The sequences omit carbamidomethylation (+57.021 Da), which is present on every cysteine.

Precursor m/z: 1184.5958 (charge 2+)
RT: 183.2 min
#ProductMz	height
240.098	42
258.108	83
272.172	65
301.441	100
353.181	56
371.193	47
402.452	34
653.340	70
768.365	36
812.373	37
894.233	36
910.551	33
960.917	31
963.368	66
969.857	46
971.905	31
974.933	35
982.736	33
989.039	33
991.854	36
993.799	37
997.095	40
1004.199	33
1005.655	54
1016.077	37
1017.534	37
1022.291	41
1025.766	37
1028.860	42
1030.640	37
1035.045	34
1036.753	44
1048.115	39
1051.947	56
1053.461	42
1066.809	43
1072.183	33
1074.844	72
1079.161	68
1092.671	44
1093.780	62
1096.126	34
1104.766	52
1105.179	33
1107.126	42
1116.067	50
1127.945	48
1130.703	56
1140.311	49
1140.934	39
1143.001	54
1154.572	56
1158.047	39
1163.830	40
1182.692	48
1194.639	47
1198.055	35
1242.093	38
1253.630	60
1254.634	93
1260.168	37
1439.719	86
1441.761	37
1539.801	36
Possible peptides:
1. EQLETQTVSVVCLLN[Deamidated]SFFPR | 90%
Formula: C105H166N26O34S; Calculated monoisotopic mass: 2367.1780 Da; Error: -0.4 ppm; Matched intensity: 21%; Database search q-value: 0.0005; Measured neutral mass: 2367.177 Da
Annotation:
b2-H2O	240.098
b2	258.108
y2	272.172
b3-H2O	353.181
b3	371.193
y5	653.340
y6	768.365
b7-H2O	812.373
y9	1154.572
y10	1253.630
y12	1439.719

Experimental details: The specimen is from Sus scrofa domesticus. The enzyme used for digestion was trypsin. Acquisition details: instrument Q Exactive HF, fragmentation HCD.